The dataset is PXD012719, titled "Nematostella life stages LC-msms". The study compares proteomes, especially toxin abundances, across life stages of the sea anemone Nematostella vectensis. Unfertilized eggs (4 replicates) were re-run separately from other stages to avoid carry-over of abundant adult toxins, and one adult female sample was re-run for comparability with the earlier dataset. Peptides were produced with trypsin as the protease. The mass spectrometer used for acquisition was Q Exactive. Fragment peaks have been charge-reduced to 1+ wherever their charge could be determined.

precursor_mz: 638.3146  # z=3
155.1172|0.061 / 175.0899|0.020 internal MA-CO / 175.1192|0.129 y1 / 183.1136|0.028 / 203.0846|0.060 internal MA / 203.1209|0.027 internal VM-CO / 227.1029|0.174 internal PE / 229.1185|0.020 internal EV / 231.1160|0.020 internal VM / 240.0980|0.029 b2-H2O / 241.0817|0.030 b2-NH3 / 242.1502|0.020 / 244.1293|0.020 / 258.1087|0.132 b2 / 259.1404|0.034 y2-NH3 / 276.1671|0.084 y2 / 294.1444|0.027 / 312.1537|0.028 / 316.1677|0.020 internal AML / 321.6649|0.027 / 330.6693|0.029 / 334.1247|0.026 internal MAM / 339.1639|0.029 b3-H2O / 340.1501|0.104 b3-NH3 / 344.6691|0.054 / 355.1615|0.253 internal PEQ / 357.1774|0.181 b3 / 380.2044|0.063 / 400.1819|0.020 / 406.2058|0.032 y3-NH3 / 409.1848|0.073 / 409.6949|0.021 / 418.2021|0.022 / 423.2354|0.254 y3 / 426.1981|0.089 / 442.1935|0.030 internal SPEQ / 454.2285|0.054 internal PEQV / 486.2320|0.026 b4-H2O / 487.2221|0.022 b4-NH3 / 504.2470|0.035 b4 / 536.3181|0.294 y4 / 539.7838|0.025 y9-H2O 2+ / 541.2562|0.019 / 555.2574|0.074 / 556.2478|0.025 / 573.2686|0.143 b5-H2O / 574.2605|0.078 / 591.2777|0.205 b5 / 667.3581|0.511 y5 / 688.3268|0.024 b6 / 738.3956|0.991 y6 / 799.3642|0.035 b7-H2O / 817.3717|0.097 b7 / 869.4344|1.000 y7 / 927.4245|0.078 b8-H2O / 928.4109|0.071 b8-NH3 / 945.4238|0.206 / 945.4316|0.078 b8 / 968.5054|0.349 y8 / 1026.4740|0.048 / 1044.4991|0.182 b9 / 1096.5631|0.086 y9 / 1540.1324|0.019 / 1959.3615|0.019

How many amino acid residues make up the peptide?
A total of 16 residues.

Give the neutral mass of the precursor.
Using (m/z − 1.00728) × 3, the mass is 1911.922 Da.

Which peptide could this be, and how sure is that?
QEVFSPEQVMAMLFTR (0.99)

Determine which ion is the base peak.
m/z 869.4344 is due to y7, that is, the last 7 residues (MAMLFTR), charge 1+.